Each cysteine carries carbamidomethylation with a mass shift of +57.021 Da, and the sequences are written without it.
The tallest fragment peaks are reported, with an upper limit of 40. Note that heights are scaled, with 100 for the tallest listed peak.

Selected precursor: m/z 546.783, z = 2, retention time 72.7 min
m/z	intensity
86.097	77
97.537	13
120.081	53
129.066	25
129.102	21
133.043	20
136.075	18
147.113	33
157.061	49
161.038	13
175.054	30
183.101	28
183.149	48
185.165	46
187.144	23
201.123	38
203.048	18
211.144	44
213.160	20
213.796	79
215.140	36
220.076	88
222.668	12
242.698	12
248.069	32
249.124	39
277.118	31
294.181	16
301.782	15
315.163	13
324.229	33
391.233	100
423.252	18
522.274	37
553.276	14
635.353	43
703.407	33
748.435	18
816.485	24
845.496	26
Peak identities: [(147.113, "y1 +K"), (294.181, "y2 +F"), (391.233, "y3 +P"), (522.274, "y4 +M"), (635.353, "y5 +I"), (748.435, "y6 +I"), (845.496, "y7 +P"), (423.252, "y7 2+"), (248.069, "b2 +CS"), (129.102, "y1-H2O"), (553.276, "b5-H2O"), (133.043, "a1"), (220.076, "a2"), (183.149, "PI-CO internal"), (211.144, "PI internal"), (324.229, "PII internal"), (86.097, "L/I immonium"), (120.081, "F immonium")]
Proposed sequence: CSPIIMPFK (prob. 0.99)
Molecular formula: C50H81N11O12S2
Calculated monoisotopic mass: 1091.5508 Da
Explained intensity: 54%
Backbone bonds with an ion: 7 of 8
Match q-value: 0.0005
Organism: Mus musculus
Specificity: one end was not made by the enzyme
Residues whose order the peaks leave open: C1-S2

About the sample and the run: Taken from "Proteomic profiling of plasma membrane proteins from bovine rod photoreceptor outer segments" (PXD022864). Species listed for the study: Bos taurus and Mus musculus. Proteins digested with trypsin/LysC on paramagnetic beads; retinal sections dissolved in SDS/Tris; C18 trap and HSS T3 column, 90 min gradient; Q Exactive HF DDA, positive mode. Sample details: material: retina serial section; section number: 4. The proteins underwent trypsin digestion. Instrument: Q Exactive HF; fragmentation: HCD.